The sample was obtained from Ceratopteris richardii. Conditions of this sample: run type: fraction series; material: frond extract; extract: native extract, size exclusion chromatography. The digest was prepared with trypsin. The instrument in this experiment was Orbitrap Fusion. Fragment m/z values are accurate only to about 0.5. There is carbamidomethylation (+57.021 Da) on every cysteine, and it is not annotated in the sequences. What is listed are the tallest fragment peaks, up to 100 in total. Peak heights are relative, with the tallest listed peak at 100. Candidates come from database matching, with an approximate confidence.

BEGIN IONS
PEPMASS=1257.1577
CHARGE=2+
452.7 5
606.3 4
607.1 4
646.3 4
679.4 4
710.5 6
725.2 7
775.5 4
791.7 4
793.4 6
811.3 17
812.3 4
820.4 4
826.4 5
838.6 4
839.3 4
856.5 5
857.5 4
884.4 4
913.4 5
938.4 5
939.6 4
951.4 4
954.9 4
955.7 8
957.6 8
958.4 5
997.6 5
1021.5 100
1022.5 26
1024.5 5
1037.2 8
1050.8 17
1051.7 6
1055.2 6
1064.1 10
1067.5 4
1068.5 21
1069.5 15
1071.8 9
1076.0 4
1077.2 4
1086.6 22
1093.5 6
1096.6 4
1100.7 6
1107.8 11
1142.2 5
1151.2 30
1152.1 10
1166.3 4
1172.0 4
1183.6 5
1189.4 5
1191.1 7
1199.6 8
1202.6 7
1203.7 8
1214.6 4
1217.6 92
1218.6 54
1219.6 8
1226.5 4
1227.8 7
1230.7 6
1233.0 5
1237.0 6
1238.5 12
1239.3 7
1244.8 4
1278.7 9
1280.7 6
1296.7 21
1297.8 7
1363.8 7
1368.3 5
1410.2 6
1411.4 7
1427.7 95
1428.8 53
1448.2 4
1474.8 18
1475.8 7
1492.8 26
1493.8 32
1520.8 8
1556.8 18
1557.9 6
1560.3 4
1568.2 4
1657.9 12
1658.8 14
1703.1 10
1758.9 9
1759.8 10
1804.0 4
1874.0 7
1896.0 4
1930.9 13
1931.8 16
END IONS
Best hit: VISLGIGDTTEPIPVPITSAM(+15.99)EEK
Probability correct: 99%
Alternative assignments: -
Molecular formula: C110H185N25O39S | Intensity explained: 67% | Cleavages seen: 12 of 23 | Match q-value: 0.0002 | Source protein: Aminotransferase class I/classII large domain-containing protein (KP509_13G050800, A0A8T2TFE8) | Protein positions: 140-163 | Residues whose order the peaks leave open: V1-I2, L4-I6, G7-D8, P14-V15, P16-I17, S19-K24
Interpreted peaks:
606.3,y5-NH3
793.4,y7-H2O
811.3,y7
812.3,y7 iso1
838.6,b9-H2O
856.5,b9
957.6,b10
958.4,b10 iso1
1021.5,y9
1022.5,y9 iso1
1068.5,b11-H2O
1069.5,b11-H2O iso1
1086.6,b11
1107.8,y21++
1151.2,y22++
1183.6,b12
1199.6,y11-H2O
1217.6,y11
1218.6,y11 iso1
1278.7,b13-H2O
1296.7,b13
1297.8,b13 iso1
1427.7,y13
1428.8,y13 iso1
1474.8,b15-H2O
1475.8,b15-H2O iso1
1492.8,b15
1556.8,y14
1557.9,y14 iso1
1657.9,y15
1658.8,y15 iso1
1703.1,b17
1758.9,y16
1759.8,y16 iso1
1804.0,b18
1930.9,y18
1931.8,y18 iso1